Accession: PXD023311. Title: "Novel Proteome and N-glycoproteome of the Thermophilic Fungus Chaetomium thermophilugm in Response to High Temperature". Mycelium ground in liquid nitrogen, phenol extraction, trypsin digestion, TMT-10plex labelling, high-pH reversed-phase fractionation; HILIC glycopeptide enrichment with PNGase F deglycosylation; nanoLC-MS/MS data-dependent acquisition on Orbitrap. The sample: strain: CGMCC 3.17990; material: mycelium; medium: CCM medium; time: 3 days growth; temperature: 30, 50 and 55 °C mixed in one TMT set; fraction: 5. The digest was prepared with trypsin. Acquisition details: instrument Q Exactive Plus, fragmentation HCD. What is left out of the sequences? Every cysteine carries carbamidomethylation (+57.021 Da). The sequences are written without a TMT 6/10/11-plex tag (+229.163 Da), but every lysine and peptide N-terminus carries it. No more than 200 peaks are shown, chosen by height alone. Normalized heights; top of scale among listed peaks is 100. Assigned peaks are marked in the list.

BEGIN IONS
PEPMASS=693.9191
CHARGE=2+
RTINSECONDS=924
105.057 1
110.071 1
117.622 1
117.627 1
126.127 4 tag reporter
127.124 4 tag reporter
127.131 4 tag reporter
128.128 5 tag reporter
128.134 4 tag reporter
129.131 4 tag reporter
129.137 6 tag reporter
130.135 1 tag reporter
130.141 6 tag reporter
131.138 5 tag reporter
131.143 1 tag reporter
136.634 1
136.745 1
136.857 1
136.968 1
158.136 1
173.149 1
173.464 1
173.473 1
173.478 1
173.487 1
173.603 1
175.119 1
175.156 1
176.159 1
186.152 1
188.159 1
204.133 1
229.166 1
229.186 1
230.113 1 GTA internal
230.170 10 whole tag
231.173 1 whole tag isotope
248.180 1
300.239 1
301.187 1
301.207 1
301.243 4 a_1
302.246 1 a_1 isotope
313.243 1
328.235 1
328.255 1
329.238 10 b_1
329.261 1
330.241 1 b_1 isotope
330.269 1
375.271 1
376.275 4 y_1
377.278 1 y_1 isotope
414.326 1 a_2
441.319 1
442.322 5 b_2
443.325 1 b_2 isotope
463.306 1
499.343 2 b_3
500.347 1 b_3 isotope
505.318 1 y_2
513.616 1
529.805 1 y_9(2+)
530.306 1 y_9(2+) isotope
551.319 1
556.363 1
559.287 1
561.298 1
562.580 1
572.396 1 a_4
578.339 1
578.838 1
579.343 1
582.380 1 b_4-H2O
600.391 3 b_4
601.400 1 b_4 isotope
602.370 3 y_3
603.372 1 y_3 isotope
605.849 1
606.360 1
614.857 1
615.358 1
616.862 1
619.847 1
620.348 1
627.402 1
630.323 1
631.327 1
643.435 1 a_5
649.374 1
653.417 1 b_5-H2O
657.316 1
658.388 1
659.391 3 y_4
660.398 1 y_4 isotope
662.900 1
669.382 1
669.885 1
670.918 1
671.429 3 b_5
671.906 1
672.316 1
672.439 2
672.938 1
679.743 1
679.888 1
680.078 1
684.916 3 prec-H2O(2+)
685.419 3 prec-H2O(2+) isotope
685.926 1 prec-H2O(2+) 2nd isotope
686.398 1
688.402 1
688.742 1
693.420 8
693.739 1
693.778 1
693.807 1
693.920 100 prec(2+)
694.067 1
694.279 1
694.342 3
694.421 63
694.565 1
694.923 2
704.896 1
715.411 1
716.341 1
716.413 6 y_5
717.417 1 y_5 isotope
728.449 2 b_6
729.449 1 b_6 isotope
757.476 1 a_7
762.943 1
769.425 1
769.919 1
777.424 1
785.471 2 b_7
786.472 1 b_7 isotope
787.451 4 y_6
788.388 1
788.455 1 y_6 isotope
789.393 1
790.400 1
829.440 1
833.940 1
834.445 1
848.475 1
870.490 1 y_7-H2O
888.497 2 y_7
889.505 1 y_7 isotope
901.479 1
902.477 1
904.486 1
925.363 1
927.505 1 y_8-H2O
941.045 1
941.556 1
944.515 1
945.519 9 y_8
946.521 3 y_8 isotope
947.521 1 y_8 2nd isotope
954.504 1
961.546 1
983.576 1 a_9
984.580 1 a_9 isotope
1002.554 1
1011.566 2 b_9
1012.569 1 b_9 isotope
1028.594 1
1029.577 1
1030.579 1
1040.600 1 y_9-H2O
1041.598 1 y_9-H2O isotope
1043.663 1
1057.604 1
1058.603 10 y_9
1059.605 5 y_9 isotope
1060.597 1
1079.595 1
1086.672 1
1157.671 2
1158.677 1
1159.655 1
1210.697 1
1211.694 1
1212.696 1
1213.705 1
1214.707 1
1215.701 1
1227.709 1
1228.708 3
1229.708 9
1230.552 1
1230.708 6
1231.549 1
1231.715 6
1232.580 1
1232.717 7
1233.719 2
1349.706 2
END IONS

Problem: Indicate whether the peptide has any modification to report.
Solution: None to report.

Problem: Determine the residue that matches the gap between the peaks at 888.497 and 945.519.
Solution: The residue mass of glycine (G) is 57.021, which matches the gap of 57.022.

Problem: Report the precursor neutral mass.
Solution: 1385.824 Da, calculated as (m/z − 1.00728) × 2.

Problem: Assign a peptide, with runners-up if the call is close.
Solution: VIGTAGGPEK
Confidence in the match: firm

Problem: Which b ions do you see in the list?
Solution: b1, b2, b3, b4, b5, b6, b7 and b9.

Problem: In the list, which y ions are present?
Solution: y1, y2, y3, y4, y5, y6, y7, y8 and y9.

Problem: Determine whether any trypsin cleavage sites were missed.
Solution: It has none.